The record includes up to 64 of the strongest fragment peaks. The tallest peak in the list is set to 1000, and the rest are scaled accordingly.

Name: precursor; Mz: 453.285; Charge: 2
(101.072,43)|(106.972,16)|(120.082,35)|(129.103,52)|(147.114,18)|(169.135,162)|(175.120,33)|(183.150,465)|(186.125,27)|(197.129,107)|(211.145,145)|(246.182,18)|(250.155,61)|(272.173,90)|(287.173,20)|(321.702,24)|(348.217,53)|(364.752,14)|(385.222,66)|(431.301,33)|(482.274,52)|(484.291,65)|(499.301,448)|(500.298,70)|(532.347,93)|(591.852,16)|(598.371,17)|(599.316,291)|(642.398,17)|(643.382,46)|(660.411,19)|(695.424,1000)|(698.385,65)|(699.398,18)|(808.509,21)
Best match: PLPVPQVR
Confidence in the match: 99%
Theoretical neutral mass: 904.5494 Da
Interpreted peaks:
(101.072,43) immonium Q|(106.972,16) none|(120.082,35) none|(129.103,52) none|(147.114,18) none|(169.135,162) int. PV-28|(175.120,33) y1|(183.150,465) a2|(186.125,27) none|(197.129,107) int. PV|(211.145,145) b2|(246.182,18) none|(250.155,61) y4^2|(272.173,90) none|(287.173,20) none|(321.702,24) none|(348.217,53) y6^2|(364.752,14) none|(385.222,66) y3-17|(431.301,33) none|(482.274,52) y4-17|(484.291,65) none|(499.301,448) y4|(500.298,70) none|(532.347,93) none|(591.852,16) none|(598.371,17) y5|(599.316,291) none|(642.398,17) none|(643.382,46) none|(660.411,19) none|(695.424,1000) y6|(698.385,65) none|(699.398,18) none|(808.509,21) y7

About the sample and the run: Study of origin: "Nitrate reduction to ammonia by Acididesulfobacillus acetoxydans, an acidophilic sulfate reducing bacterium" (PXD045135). Sample source (organism): Acididesulfobacillus acetoxydans. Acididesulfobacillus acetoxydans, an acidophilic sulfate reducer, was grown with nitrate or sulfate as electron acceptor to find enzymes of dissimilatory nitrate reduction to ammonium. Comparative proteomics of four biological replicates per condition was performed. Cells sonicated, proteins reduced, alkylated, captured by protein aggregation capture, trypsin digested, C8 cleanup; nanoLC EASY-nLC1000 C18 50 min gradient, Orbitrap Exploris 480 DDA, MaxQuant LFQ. Recorded for this sample: strain: DSM 29876; material: cells; medium: anoxic basal medium with glycerol and yeast extract; time: mid-exponential phase; treatment: sulfate as electron acceptor (20 mM sulfate). The protease used was trypsin. Instrument: Orbitrap Exploris 480 (fragmentation by HCD).